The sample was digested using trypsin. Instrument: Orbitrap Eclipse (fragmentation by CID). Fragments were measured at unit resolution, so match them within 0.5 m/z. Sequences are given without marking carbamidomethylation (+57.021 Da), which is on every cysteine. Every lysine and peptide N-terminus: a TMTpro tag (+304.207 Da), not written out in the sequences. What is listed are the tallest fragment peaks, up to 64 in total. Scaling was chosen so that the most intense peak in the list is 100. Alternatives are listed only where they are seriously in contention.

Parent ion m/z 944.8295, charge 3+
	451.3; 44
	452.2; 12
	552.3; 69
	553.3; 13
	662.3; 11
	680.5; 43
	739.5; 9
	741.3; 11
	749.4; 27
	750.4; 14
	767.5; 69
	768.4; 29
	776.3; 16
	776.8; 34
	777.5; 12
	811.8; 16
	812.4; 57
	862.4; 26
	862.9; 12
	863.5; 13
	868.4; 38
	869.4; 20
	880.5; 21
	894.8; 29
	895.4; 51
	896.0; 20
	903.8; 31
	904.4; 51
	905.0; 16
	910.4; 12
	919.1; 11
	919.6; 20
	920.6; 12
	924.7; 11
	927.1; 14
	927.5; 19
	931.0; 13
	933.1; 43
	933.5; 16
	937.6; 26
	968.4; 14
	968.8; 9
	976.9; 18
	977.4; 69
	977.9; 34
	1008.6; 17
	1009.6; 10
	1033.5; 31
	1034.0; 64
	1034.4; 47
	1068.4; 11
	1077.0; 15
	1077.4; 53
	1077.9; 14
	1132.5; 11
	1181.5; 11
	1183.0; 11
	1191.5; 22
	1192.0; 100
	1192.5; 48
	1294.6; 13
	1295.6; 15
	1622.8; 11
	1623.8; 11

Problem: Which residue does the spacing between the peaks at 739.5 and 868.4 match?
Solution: Difference 128.9, in line with glutamate (E) (residue mass 129.0).

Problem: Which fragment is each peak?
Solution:
451.3	y1+
452.2	y1+ isotope
552.3	y2+
553.3	y2+ isotope
662.3	y3-H2O+
680.5	y3+
739.5	b4+
741.3	y12++ or b11++
749.4	y4-H2O+
767.5	y4+
768.4	y4+ isotope
776.8	b12++
811.8	b13++
862.4	b14++
868.4	b5+
869.4	b5+ isotope
880.5	y5+
919.6	y6-H2O+
937.6	y6+
977.4	b17++
1008.6	y7+
1009.6	y7+ isotope
1034.0	b18++
1077.4	b19++
1181.5	b8+
1192.0	b21++
1294.6	b9+
1622.8	b13+
1623.8	b13+ isotope

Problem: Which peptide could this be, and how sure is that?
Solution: DGYVEPSEIGEAATTAGLSQTK
Reliability: 0.99

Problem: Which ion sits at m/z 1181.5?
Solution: The peak at m/z 1181.5 is b8+: the first 8 residues (DGYVEPSE), charge 1+.

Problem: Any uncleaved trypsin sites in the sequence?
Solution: Zero.